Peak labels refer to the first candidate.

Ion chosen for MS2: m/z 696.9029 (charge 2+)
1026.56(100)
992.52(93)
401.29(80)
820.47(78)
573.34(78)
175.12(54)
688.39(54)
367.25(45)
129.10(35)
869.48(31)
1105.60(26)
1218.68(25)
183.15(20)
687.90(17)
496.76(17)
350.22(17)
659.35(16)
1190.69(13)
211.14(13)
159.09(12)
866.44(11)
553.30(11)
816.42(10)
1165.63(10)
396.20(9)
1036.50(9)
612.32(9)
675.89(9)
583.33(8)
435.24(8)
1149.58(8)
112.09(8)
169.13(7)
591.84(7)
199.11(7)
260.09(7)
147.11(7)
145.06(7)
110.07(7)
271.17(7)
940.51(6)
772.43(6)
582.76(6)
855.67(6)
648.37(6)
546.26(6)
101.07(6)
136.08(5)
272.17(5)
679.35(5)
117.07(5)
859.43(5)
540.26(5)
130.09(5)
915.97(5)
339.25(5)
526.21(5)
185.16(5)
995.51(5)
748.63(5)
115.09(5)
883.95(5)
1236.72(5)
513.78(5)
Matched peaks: Q immonium (101.07), R-NH3 immonium (112.09), y1 (175.12), a2 (183.15), b2 (211.14), y2-NH3 (271.17), a3 (339.25), b3-NH3 (350.22), b3 (367.25), y3 (401.29), b9++ (496.76), y9++ (513.78), b10++ (553.30), y5 (573.34), y10++ (591.84), y11++ (648.37), precursor-H2O++ (687.90), precursor-NH3++ (688.39), y7 (816.42), b7 (820.47), b9 (992.52), y9 (1026.56), b10 (1105.60), y10-NH3 (1165.63), a11 (1190.69), b11 (1218.68)
Sequence: PLRPLQDGDLIR (0.99)
Modifications: none
Molecular formula: C61H105N19O18
Theoretical neutral mass: 1391.7885 Da
Error: +2.0 ppm
Bond coverage: 8 of 11
From protein: Phenylalanine--tRNA ligase beta subunit (pheT, B2UP38)
Species: Akkermansia muciniphila
Measured neutral mass: 1391.791 Da
Peptide ends: one end was not made by the enzyme
Stretches of unproven order: P4-L5, Q6-D7, G8-D9

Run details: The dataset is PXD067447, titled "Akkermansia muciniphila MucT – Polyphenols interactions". Taxonomy: Akkermansia muciniphila ATCC BAA-835. Sample conditions: strain: MucT (ATCC BAA-835); material: cells; medium: basal medium; treatment: vehicle control; time: 21 h. Peptides were produced with trypsin as the protease. MS instrument: Orbitrap Exploris 480 | fragmentation: HCD.